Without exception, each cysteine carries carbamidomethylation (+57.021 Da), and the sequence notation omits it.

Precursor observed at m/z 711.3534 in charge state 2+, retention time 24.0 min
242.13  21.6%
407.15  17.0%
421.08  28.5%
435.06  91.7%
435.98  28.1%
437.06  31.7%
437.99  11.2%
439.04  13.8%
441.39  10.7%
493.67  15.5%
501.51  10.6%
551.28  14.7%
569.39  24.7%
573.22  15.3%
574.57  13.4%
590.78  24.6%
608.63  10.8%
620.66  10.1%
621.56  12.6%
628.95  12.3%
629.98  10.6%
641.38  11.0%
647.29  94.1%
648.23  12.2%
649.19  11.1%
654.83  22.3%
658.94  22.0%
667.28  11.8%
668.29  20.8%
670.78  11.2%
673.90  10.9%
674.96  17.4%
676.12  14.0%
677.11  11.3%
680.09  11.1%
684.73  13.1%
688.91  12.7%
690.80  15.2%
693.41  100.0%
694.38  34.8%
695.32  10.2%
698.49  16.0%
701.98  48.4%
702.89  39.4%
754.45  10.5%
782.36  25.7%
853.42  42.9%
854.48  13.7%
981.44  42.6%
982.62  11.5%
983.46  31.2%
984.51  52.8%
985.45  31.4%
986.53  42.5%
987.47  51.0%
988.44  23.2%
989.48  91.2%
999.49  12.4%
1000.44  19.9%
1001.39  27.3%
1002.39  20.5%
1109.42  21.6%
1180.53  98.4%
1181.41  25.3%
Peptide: LQAQQANSEAAYK, firm
Molecular formula: C60H96N18O22 | Precursor error: -1.7 ppm | Explained intensity: 25% | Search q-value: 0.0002 | Order not fixed by the main ion series: S8-K13
Assignments:
1180.53	y11
853.42	y8
981.44	y9
782.36	y7
1181.41	y11 M+1
569.39	b5
590.78	y11^2
654.83	y12^2
242.13	b2
1109.42	y10
668.29	y6
551.28	b5-H2O
854.48	y8 M+1
982.62	y9 M+1
441.39	b4
754.45	b7

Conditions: enzyme=trypsin. Precursor fragmentation: CID. Fragment tolerance: 0.5 m/z.